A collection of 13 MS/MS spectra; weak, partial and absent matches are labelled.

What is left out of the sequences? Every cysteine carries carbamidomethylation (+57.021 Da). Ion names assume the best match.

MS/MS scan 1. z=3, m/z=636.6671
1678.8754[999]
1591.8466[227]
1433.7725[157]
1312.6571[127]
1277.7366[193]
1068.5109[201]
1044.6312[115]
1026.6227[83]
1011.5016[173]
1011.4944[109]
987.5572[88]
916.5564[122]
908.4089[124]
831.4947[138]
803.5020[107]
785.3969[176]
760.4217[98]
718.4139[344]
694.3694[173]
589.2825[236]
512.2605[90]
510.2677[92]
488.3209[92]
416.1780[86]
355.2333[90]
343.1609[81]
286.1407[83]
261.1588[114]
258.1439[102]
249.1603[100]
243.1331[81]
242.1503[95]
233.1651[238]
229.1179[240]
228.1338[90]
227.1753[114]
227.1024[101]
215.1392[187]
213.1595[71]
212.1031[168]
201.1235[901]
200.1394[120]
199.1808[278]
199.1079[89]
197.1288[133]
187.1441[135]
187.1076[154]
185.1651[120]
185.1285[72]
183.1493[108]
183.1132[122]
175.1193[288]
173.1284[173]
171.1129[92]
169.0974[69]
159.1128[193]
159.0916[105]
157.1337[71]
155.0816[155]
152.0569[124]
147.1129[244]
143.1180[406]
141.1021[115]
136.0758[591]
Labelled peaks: [(136.08, "immonium Y"), (159.11, "a2"), (169.10, "b2-H2O"), (175.12, "y1"), (187.11, "b2"), (416.18, "b4"), (510.27, "y4"), (785.40, "y6"), (1011.49, "y8"), (1068.51, "y9")]
Putative peptide: SVNDIVVLGPEQFYATR - high
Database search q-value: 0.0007; Stretches of unproven order: S1-V2, N3-D4, I5-L8, P10-E11, Q12-F13, Y14-T16

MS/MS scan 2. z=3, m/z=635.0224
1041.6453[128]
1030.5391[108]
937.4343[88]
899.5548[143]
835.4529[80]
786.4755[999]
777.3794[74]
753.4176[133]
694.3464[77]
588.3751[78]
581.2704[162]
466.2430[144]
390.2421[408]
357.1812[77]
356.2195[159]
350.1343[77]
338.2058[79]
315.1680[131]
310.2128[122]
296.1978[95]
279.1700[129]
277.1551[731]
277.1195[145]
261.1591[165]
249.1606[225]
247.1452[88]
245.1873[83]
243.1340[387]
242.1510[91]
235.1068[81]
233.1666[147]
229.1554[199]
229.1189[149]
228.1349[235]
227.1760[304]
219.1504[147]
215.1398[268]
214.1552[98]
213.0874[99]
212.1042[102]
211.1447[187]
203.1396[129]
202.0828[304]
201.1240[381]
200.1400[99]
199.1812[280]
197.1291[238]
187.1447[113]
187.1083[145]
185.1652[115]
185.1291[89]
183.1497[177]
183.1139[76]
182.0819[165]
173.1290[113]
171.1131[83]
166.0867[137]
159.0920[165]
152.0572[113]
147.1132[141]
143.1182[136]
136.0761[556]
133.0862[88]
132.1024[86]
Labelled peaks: [(136.08, "immonium Y"), (147.11, "y1"), (201.12, "y4-NH3 2+"), (202.08, "b2"), (315.17, "b3"), (350.13, "internal AYD"), (588.38, "y6"), (777.38, "b7"), (786.48, "y8"), (899.55, "y9")]
Putative peptide: SNLAYDIVQLPTGLTGIK - high
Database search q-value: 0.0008; Stretches of unproven order: S1-N2, A4-I7, V8-Q9, P11-T12, G13-I17

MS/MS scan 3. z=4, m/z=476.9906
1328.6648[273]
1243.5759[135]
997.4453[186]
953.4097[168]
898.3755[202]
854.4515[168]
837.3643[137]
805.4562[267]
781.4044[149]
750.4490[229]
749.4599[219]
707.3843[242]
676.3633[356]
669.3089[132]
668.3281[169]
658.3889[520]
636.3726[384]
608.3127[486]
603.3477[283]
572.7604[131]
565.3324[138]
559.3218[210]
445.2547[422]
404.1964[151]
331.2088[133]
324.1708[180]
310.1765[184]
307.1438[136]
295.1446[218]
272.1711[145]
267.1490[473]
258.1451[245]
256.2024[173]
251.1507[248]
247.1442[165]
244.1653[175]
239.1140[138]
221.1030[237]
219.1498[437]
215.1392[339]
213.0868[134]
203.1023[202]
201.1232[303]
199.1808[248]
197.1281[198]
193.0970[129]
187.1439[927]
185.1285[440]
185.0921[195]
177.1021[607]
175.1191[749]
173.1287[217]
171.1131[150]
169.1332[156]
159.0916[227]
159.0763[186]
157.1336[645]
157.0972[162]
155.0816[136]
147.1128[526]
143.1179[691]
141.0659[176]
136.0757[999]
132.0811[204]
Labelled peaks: [(136.08, "immonium Y"), (175.12, "y1"), (187.14, "a2"), (197.13, "b2-H2O"), (215.14, "b2"), (331.21, "y3"), (445.25, "y4"), (608.31, "y5"), (707.38, "y6"), (854.45, "y7")]
Putative peptide: TLSPHYNHTFVYNGVR - high
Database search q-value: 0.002; Stretches of unproven order: T1-L2, S3-T9, G14-V15

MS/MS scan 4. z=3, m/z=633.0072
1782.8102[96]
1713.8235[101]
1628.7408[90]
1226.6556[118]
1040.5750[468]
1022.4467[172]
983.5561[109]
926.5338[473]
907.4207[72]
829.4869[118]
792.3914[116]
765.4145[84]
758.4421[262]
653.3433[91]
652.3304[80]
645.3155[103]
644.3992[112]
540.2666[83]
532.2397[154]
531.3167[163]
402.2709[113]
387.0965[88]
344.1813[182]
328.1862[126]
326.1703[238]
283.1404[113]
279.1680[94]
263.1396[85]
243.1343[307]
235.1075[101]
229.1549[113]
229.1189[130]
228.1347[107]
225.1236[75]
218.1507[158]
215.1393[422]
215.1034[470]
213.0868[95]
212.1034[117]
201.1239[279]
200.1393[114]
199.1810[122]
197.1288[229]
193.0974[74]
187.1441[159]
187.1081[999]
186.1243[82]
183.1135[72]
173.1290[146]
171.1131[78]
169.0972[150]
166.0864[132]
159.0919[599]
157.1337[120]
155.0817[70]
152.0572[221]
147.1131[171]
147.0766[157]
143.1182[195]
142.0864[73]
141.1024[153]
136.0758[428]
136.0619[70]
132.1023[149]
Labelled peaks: [(141.10, "internal PA-CO"), (147.11, "y1"), (155.08, "internal GP"), (159.09, "immonium W"), (169.10, "internal PA"), (187.11, "a2"), (187.14, "internal TL-CO"), (197.13, "internal TL-H2O"), (200.14, "y2-H2O"), (201.12, "y2-NH3"), (212.10, "internal GGP"), (215.10, "b2"), (215.14, "internal TL"), (218.15, "y2"), (225.12, "internal LE-H2O"), (228.13, "internal NL"), (243.13, "internal LE"), (283.14, "internal PAN"), (326.17, "internal LET-H2O"), (328.19, "b3"), (344.18, "internal LET"), (402.27, "y4"), (531.32, "y5"), (540.27, "b5-H2O"), (644.40, "y6"), (758.44, "y7"), (829.49, "y8"), (926.53, "y9"), (983.56, "y10"), (1040.58, "y11"), (1226.66, "y12")]
Putative peptide: DVLETLWGGPANLEAIAK - very high
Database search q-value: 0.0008; Stretches of unproven order: D1-V2, E4-L6, A15-I16

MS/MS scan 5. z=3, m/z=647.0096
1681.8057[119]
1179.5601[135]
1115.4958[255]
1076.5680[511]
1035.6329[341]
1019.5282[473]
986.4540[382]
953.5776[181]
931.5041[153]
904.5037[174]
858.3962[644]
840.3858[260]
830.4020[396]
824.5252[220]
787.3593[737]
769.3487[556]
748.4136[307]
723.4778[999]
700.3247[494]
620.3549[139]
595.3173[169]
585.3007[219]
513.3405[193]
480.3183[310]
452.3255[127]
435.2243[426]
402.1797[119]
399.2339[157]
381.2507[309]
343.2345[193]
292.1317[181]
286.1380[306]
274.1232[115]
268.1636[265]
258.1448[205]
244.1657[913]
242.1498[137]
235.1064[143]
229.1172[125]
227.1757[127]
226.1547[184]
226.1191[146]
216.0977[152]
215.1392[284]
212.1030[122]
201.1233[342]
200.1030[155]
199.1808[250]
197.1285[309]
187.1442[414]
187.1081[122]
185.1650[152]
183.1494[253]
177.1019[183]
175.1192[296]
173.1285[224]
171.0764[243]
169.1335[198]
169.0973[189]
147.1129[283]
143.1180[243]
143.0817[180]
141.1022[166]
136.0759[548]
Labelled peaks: [(147.11, "y1"), (226.15, "y2-H2O"), (244.17, "y2"), (268.16, "internal PIG"), (343.23, "y3"), (381.25, "internal PIGL"), (399.23, "b3"), (480.32, "internal PIGLV"), (513.34, "y5"), (585.30, "b5"), (620.35, "y12 2+"), (700.32, "b6"), (723.48, "y7"), (769.35, "b7-H2O"), (787.36, "b7"), (824.53, "y8"), (830.40, "a8"), (840.39, "b8-H2O"), (858.40, "b8"), (986.45, "b9"), (1115.50, "b10")]
Putative peptide: RLEGEDSAQETPIGLVPK - very high
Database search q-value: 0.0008; Stretches of unproven order: R1-E3, G4-E5, P12-I13, G14-L15

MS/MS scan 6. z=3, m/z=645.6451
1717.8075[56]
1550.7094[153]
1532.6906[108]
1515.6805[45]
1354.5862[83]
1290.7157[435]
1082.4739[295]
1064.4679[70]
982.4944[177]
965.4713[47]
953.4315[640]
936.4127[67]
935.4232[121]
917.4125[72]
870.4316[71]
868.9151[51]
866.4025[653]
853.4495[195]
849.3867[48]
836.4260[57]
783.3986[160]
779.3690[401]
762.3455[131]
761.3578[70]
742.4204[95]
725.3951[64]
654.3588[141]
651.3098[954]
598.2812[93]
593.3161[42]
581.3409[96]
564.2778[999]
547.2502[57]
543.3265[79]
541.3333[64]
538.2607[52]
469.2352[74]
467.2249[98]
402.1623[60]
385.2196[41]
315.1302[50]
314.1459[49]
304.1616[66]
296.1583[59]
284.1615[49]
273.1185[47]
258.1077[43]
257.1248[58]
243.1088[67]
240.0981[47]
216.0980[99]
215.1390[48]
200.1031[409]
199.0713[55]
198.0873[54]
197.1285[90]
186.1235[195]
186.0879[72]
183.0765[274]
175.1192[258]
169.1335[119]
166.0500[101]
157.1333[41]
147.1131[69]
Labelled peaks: [(169.13, "internal PV-CO"), (175.12, "y1"), (183.08, "b2-NH3"), (186.09, "internal QG"), (186.12, "internal GK"), (197.13, "internal PV"), (198.09, "internal SQ-H2O"), (200.10, "b2"), (216.10, "internal SQ"), (240.10, "b3-NH3"), (257.12, "b3"), (258.11, "internal QE"), (273.12, "internal SGQ"), (284.16, "internal PVS"), (304.16, "y2"), (315.13, "internal GQE"), (385.22, "b4"), (402.16, "internal SGQE"), (467.22, "y3"), (547.25, "y4-NH3"), (564.28, "y4"), (581.34, "b6"), (598.28, "internal PVSGQE"), (651.31, "y5"), (725.40, "b8"), (761.36, "y6-H2O"), (762.35, "y6-NH3"), (779.37, "y6"), (836.43, "b9-NH3"), (853.45, "b9"), (866.40, "y7"), (935.42, "y8-H2O"), (936.41, "y8-NH3"), (953.43, "y8"), (965.47, "b10-NH3"), (982.49, "b10"), (1064.47, "y9-H2O"), (1082.47, "y9"), (1354.59, "y12"), (1532.69, "y14-H2O"), (1550.71, "y14"), (1717.81, "y16-H2O")]
Putative peptide: AQGKPVSGQESSQSPYER - very high
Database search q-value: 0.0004; Stretches of unproven order: A1-Q2, P5-V6, S7-G8

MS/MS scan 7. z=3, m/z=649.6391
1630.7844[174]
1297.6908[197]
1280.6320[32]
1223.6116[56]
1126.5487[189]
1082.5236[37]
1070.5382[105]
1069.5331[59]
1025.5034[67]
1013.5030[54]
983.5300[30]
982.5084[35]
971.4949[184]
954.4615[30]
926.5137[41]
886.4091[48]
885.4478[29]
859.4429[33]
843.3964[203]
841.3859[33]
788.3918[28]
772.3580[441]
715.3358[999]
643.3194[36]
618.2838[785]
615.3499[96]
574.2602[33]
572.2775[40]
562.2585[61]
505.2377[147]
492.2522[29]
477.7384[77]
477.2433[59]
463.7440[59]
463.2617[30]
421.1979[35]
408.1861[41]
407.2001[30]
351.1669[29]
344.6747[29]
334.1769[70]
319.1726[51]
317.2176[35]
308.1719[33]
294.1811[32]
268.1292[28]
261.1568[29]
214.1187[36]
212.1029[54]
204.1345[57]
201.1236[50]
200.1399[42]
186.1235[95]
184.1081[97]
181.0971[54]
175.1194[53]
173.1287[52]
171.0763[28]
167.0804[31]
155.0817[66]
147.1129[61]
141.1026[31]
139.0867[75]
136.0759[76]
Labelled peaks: [(175.12, "y1"), (572.28, "y15 2+"), (618.28, "b5"), (886.41, "y12")]
Putative peptide: MLRCGADLGSPGGGSGGGAGGR - low

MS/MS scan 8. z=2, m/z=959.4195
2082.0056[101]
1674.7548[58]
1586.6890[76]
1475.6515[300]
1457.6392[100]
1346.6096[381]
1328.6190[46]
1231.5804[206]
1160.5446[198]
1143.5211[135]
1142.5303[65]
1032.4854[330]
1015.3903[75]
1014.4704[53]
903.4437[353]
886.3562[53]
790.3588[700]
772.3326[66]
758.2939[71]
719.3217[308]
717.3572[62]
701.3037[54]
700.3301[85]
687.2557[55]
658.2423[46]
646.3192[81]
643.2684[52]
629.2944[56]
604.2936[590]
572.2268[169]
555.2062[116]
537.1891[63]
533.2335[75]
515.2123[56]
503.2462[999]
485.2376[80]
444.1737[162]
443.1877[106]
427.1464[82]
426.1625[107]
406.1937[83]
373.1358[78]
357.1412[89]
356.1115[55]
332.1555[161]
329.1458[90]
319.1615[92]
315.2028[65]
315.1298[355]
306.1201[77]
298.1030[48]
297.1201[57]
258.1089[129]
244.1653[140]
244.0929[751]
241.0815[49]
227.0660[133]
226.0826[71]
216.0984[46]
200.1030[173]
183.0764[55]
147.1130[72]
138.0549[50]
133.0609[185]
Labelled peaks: [(147.11, "y1"), (200.10, "internal QA"), (216.10, "a2"), (226.08, "b2-H2O"), (227.07, "b2-NH3"), (244.09, "b2"), (258.11, "internal QE"), (297.12, "b3-H2O"), (298.10, "b3-NH3"), (315.13, "b3"), (319.16, "y3"), (329.15, "internal AQE"), (357.14, "internal PSGD"), (373.14, "internal QED"), (406.19, "y4"), (426.16, "b4-NH3"), (443.19, "b4"), (444.17, "internal AQED"), (485.24, "y5-H2O"), (503.25, "y5"), (555.21, "b5-NH3"), (572.23, "b5"), (604.29, "y6"), (687.26, "b6"), (701.30, "y7-H2O"), (719.32, "y7"), (758.29, "b7"), (790.36, "y8"), (886.36, "b8"), (903.44, "y9"), (1014.47, "y10-H2O"), (1015.39, "b9"), (1032.49, "y10"), (1142.53, "y11-H2O"), (1143.52, "y11-NH3"), (1160.54, "y11"), (1231.58, "y12"), (1346.61, "y13"), (1457.64, "y14-H2O"), (1475.65, "y14"), (1586.69, "y15-NH3"), (1674.75, "y16")]
Putative peptide: DQAQEDAQEIADTPSGDK - very high
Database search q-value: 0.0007; Stretches of unproven order: D1-Q2, G16-D17

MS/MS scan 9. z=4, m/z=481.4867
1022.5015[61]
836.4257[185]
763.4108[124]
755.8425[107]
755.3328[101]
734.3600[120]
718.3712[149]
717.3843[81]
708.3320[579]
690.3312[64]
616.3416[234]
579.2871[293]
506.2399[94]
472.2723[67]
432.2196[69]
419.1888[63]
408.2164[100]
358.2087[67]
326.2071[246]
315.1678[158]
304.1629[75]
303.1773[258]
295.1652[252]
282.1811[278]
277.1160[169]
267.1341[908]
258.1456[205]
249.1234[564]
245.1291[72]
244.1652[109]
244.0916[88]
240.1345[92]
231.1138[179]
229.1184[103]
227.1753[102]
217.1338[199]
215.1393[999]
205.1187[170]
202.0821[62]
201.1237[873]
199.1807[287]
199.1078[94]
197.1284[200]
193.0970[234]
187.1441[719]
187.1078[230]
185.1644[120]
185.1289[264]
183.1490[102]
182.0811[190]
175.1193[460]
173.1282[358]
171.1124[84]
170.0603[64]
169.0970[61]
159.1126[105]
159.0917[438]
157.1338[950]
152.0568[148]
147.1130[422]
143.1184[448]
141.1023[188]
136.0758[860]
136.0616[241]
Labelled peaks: [(157.13, "a2"), (159.09, "immonium W"), (175.12, "y1"), (185.13, "b2"), (303.18, "y2"), (432.22, "y3"), (579.29, "y4"), (708.33, "y5"), (755.33, "y11 2+"), (836.43, "y6"), (1022.50, "y7")]
Putative peptide: AITKDENEWKEFEQR - very high
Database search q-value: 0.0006; Stretches of unproven order: A1-I2, T3-K4, D5-E8

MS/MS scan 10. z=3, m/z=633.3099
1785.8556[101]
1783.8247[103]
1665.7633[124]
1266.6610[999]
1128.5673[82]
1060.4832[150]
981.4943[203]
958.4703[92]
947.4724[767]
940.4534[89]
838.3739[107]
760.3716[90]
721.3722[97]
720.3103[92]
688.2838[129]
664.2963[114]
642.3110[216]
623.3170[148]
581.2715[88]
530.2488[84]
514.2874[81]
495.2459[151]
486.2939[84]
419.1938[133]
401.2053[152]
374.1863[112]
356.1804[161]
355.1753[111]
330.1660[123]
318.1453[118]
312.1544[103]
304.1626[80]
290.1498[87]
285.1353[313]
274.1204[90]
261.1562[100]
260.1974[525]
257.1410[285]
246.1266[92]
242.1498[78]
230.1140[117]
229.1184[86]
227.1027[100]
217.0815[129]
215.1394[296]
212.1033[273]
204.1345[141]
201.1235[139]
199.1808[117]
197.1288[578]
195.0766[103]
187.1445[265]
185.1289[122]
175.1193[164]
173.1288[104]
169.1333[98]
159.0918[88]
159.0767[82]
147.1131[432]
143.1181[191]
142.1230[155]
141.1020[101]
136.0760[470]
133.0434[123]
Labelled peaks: [(147.11, "y1"), (187.14, "a2"), (197.13, "b2-H2O"), (215.14, "b2"), (260.20, "y2"), (312.15, "internal TDI-H2O"), (330.17, "internal TDI"), (721.37, "y7"), (838.37, "b7"), (947.47, "y9"), (1665.76, "y15-H2O")]
Putative peptide: LTQDQDHLPETSGTDIK - high
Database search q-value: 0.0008; Stretches of unproven order: L1-T2, Q3-H7, P9-E10, T11-D15

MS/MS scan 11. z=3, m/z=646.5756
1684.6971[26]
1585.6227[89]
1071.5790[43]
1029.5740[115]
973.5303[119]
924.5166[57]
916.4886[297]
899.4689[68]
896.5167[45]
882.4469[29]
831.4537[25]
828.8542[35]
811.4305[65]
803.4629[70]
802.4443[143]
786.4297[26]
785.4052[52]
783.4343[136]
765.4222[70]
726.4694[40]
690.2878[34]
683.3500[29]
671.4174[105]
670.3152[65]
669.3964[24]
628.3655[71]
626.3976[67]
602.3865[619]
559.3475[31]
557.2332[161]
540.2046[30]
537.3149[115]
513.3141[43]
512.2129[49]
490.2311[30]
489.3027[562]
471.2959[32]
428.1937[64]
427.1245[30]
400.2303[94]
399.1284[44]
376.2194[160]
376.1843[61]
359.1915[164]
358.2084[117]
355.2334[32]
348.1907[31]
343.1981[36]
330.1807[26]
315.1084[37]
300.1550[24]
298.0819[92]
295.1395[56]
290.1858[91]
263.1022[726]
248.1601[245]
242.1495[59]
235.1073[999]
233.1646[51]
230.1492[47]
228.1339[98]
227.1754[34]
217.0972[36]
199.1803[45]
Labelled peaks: [(217.10, "b2-H2O"), (235.11, "b2")]
Putative peptide: SFWARCCGCCSCGNR - low

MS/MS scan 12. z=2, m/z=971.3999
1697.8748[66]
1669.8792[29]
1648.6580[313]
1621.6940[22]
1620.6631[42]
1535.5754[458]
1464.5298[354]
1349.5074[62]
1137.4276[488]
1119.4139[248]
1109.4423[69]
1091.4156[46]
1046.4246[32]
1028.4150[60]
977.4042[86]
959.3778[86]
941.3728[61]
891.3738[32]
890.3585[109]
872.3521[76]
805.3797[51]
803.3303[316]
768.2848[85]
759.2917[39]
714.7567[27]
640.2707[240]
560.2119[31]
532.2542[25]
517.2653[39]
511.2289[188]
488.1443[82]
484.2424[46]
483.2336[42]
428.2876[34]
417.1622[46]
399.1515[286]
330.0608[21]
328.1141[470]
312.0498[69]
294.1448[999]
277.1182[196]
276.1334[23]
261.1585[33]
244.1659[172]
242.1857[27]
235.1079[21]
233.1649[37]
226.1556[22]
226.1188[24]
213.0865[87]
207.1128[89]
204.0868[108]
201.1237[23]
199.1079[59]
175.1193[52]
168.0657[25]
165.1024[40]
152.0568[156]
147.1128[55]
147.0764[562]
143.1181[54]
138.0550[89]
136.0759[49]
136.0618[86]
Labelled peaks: [(147.11, "y1"), (959.38, "b8-NH3"), (1535.58, "b13")]
Putative peptide: ELAEEQM(+15.99)EVEDSEEMK - low; alternatively ELAEEQMEVEDSEEM(+15.99)K - very low

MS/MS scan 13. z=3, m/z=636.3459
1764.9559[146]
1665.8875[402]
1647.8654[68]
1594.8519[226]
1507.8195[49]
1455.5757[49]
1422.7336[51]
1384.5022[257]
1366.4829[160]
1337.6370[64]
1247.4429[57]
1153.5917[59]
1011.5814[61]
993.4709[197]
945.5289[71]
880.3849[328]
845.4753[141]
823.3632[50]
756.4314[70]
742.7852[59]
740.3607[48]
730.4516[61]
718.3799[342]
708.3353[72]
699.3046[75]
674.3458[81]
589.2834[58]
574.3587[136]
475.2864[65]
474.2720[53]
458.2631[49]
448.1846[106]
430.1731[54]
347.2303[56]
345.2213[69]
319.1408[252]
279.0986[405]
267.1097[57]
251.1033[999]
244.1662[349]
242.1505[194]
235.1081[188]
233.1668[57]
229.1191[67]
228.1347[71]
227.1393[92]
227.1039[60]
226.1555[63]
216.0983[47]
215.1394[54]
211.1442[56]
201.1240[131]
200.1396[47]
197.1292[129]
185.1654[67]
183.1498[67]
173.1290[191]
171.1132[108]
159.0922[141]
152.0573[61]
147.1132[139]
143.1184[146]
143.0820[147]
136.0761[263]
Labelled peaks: nothing assigned
Putative peptide: no reliable match

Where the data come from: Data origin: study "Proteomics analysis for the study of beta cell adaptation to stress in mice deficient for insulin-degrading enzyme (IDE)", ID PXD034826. In terms of species, the sample is from Mus musculus. Digestion enzyme: trypsin. Recorded on timsTOF. Charge deconvolution was applied to those fragments whose charge was readable.